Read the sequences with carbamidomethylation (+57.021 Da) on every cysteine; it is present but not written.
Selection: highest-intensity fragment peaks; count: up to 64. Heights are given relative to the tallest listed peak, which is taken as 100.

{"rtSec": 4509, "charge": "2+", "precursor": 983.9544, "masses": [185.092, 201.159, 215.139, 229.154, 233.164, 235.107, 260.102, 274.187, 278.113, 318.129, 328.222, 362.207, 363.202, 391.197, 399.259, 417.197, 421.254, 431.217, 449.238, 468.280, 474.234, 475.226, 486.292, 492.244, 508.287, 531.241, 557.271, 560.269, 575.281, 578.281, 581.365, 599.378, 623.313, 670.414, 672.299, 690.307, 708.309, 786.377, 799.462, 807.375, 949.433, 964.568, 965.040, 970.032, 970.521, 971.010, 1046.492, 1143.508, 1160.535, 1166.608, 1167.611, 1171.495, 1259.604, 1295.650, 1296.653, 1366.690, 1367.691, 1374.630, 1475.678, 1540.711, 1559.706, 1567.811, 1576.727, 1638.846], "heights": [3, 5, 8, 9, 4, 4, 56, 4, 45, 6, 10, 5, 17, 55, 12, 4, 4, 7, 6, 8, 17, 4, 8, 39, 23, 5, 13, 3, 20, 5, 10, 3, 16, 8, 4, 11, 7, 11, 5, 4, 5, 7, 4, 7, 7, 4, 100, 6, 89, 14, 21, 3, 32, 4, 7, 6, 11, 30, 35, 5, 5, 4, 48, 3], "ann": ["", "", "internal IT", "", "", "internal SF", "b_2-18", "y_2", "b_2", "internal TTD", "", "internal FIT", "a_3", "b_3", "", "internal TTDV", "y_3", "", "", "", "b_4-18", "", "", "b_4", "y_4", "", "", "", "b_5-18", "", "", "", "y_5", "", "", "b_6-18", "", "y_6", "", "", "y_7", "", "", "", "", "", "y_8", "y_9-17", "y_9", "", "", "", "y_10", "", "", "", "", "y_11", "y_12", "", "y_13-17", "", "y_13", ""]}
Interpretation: (carb)-SFITTDVNPYYDSFVR
Match confidence: 90%
Molecular formula: C90H127N21O29; Theoretical neutral mass: 1965.9109 Da; Cleavages seen: 13 of 15; From protein: Leucine--tRNA ligase, cytoplasmic (LARS1, Q9P2J5); Location: 204-219; Species: Homo sapiens

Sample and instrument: This sample is of Homo sapiens origin. Experimental condition: strain: BT-474; material: cultured breast cancer cells; extract: full proteome, hydrophilic strong anion exchange fractionation; fraction: 20. Digestion: trypsin. Fragmentation mode: HCD.